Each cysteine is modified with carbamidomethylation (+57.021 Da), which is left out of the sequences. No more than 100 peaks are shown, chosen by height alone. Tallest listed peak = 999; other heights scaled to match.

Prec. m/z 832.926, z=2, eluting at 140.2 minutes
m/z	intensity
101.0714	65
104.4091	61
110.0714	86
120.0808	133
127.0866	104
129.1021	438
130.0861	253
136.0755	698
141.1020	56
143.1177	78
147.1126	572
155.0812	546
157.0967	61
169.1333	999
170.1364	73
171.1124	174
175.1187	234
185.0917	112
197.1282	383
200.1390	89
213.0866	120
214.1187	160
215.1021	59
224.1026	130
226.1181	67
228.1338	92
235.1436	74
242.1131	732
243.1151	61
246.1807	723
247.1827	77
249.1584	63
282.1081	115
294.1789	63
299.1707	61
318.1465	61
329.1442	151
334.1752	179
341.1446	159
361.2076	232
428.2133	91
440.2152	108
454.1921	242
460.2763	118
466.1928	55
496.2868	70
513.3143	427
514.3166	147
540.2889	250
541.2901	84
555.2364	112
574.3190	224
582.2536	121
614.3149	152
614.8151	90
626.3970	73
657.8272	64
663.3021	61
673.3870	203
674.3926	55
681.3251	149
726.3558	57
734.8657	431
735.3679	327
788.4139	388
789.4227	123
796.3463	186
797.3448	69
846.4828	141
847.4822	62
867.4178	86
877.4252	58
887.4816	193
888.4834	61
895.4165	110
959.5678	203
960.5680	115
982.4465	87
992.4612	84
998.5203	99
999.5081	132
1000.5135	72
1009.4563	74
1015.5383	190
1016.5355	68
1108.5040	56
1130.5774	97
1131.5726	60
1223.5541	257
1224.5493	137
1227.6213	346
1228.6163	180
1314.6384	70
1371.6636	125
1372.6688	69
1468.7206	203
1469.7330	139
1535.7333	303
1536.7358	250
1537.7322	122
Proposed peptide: PVPGSPDQVDVNVDVK (near certain, 99%)
Mods: none; Backbone bonds with an ion: 14 of 15; From protein: Outer membrane protein assembly factor BamA (bamA, A0ABR4RKG8); Protein positions: 409-424; Protein's organism: Bordetella bronchiseptica; Precursor neutral mass: 1663.837 Da; Order not shown by the fragments: P1-V2
Assignments:
mz,ion
147.1126,y1
246.1807,y2
361.2076,y3
460.2763,y4
574.3190,y5
673.3870,y6
788.4139,y7
887.4816,y8
1015.5383,y9
1130.5774,y10
1227.6213,y11
614.3149,y11++
1314.6384,y12
657.8272,y12++
1371.6636,y13
1468.7206,y14
734.8657,y14++
197.1282,b2
294.1789,b3
992.4612,b10
129.1021,y1-H2O
130.0861,y1-NH3
998.5203,y9-NH3
726.3558,y14-NH3++
169.1333,a2
224.1026,internal PGS-H2O
242.1131,internal PGS
329.1442,internal DVN
341.1446,internal PDQ
428.2133,internal VDVN
440.2152,internal PDQV
454.1921,internal PGSPD
555.2364,internal PDQVD
582.2536,internal PGSPDQ
101.0714,immonium Q
170.1364,a2 iso1
243.1151,internal PGS iso1
247.1827,y2 iso1
614.8151,y11++ iso1
674.3926,y6 iso1
735.3679,y14++ iso1
789.4227,y7 iso1
888.4834,y8 iso1
1016.5355,y9 iso1
1131.5726,y10 iso1
1228.6163,y11 iso1
1372.6688,y13 iso1
1469.7330,y14 iso1

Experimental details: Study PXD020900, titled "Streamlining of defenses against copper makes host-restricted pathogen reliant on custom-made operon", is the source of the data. Sample: Bordetella bronchiseptica. Digestion enzyme: trypsin. The data come from Q Exactive.